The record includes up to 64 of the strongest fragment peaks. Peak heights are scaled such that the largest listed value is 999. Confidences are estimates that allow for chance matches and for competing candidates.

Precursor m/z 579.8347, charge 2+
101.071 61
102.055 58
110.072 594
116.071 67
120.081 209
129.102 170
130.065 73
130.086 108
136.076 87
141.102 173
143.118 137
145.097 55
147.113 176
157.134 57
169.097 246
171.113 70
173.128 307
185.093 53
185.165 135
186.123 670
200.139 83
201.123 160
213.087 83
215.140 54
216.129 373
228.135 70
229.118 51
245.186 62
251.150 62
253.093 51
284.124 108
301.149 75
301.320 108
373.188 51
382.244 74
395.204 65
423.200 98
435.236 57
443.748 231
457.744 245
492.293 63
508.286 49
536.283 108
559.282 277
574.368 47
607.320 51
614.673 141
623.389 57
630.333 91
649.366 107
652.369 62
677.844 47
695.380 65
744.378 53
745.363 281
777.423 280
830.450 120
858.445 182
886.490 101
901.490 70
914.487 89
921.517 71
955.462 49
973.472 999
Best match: AVDHILQHLL - 0.99
Share of listed intensity explained: 25% | Cleavages seen: 6 of 9 | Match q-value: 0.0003 | Protein match: Haloacid dehalogenase-like hydrolase domain-containing protein 2 (Hdhd2, Q3UGR5) | Taxon: Mus musculus
Peak annotations: imm. Q (101.07); imm. H (110.07); a2+ (143.12); b2+ (171.11); y2+ (245.19); y3+ (382.24); a4+ (395.20); b4+ (423.20); b8++ (457.74); y4-H2O+ (492.29); a5+ (508.29); b5+ (536.28); y5+ (623.39); b6+ (649.37); b7+ (777.42); a8+ (886.49); b8+ (914.49)

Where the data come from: Derived from Mus musculus. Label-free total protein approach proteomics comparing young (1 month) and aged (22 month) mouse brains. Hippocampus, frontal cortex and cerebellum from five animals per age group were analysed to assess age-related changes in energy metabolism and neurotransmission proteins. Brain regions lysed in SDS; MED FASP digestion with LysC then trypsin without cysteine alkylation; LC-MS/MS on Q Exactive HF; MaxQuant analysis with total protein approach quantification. Conditions of this sample: strain: C57BL/10J; extract: SDS lysate, MED FASP LysC and trypsin digest. Proteins were proteolysed with trypsin. The spectra come from Q Exactive HF, and fragmentation was by HCD.